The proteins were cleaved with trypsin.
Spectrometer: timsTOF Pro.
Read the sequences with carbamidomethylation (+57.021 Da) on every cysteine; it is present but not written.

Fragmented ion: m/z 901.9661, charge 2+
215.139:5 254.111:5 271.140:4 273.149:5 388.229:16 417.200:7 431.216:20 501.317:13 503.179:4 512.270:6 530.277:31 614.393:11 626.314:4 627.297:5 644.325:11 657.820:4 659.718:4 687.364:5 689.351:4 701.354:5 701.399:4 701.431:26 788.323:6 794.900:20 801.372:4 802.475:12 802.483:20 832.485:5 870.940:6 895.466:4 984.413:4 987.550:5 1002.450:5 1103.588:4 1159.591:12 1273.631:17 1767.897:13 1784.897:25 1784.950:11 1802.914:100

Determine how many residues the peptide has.
17 residues.

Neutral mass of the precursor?
Neutral mass: 1801.918 Da; formula: (m/z − 1.00728) × 2.

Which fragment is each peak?
215.139 → b2
271.140 → int(VNG)
388.229 → y3
431.216 → b4
501.317 → y4
512.270 → b5-H2O
530.277 → b5
614.393 → y5
626.314 → b6-H2O
627.297 → b6-NH3
644.325 → b6
701.354 → b7
701.431 → y6
794.900 → y15²⁺
802.475 → y7
984.413 → b10-NH3
987.550 → y9
1159.591 → y11
1273.631 → y12
1802.914 → prec

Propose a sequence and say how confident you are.
1. TLTDVNGDGQTSLINVR (0.99)

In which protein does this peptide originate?
TonB-dependent receptor (CCNA_03248, A0A0H3CB68), residues 458 to 474.

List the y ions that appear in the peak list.
y3, y4, y5, y6, y7, y9, y11, y12 and y15.